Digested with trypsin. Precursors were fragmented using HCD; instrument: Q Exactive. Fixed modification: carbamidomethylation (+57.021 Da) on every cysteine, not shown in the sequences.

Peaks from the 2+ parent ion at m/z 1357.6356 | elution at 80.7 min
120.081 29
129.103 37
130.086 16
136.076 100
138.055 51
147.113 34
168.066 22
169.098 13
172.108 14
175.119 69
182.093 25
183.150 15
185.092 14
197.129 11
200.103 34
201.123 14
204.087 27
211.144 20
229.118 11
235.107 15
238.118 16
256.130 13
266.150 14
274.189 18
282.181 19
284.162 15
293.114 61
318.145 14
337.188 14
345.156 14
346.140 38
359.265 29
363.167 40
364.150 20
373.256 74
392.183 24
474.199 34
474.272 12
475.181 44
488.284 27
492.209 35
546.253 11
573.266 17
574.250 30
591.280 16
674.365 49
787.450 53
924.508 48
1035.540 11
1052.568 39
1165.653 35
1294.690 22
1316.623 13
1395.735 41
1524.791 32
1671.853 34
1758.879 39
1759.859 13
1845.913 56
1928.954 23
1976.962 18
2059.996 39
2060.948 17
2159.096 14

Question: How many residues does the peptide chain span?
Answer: 22 amino acid residues.

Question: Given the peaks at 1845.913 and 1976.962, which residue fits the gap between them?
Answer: The step is 131.049; methionine (M) has residue mass 131.040 and matches it.

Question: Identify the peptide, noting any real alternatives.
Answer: QAYEVM[Oxidation]MSSFETEIQHLWDVVR
ID confidence: probable, 85%
Close rivals: QAYEVMM[Oxidation]SSFETEIQHLWDVVR (outside chance, 10%)
These differ only in where the modification sits.

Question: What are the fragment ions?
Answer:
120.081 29 immonium F
129.103 37 n/a
130.086 16 n/a
136.076 100 immonium Y
138.055 51 n/a
147.113 34 n/a
168.066 22 n/a
169.098 13 n/a
172.108 14 a2
175.119 69 y1
182.093 25 b2-H2O
183.150 15 n/a
185.092 14 n/a
197.129 11 n/a
200.103 34 b2
201.123 14 EV-CO internal
204.087 27 n/a
211.144 20 n/a
229.118 11 EV internal
235.107 15 AY internal
238.118 16 n/a
256.130 13 n/a
266.150 14 n/a
274.189 18 y2
282.181 19 n/a
284.162 15 n/a
293.114 61 YE internal
318.145 14 n/a
337.188 14 n/a
345.156 14 b3-H2O
346.140 38 b3-NH3
359.265 29 n/a
363.167 40 b3
364.150 20 AYE internal
373.256 74 y3
392.183 24 YEV internal
474.199 34 b4-H2O
474.272 12 n/a
475.181 44 b4-NH3
488.284 27 y4
492.209 35 b4
546.253 11 n/a
573.266 17 b5-H2O
574.250 30 b5-NH3
591.280 16 b5
674.365 49 y5
787.450 53 y6
924.508 48 y7
1035.540 11 y8-NH3
1052.568 39 y8
1165.653 35 y9
1294.690 22 y10
1316.623 13 n/a
1395.735 41 y11
1524.791 32 y12
1671.853 34 y13
1758.879 39 y14
1759.859 13 n/a
1845.913 56 y15
1928.954 23 n/a
1976.962 18 y16
2059.996 39 y17-CH4SO
2060.948 17 n/a
2159.096 14 n/a